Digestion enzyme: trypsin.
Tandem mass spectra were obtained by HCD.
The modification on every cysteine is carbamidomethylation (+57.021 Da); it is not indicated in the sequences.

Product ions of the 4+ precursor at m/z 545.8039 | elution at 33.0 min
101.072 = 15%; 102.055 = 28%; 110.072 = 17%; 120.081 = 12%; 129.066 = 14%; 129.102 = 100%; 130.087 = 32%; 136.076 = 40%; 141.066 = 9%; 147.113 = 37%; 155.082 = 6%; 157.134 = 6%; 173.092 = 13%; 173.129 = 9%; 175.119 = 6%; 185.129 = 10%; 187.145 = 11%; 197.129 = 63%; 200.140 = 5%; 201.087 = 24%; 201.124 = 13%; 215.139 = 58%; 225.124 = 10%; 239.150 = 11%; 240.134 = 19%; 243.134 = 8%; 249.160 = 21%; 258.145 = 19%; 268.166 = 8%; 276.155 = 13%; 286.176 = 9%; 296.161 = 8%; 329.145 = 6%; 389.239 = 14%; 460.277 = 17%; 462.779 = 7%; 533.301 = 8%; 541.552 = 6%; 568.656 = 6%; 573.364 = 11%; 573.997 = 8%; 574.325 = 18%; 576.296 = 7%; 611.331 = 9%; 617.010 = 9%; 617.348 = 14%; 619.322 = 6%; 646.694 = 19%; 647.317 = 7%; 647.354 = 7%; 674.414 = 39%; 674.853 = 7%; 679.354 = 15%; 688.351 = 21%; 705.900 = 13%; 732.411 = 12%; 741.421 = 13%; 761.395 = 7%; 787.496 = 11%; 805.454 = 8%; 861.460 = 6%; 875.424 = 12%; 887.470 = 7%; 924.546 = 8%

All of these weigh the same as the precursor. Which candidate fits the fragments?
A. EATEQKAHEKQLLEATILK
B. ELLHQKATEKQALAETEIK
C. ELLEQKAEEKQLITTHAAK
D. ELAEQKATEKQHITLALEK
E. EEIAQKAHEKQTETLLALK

Candidate D, ELAEQKATEKQHITLALEK.

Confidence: 99%
Peak assignments:
y1	147.113
y2	276.155
y3	389.239
y4	460.277
y5	573.364
y6	674.414
y7	787.496
y8	924.546
y8^2	462.779
y12^2	705.900
y13^2	741.421
y17^3	646.694
b2	243.134
y1-18	129.102
y1-17	130.087
y2-18	258.145
y13-18^2	732.411
b2-18	225.124
b3-18	296.161
b12-18^2	688.351
a1	102.055
a2	215.139
a3	286.176
parent-17^4	541.552
int AT-18	155.082
int LA-28	157.134
int AT	173.092
int LA	185.129
int KA	200.140
int AE	201.087
int AEQ	329.145
Q immonium	101.072
H immonium	110.072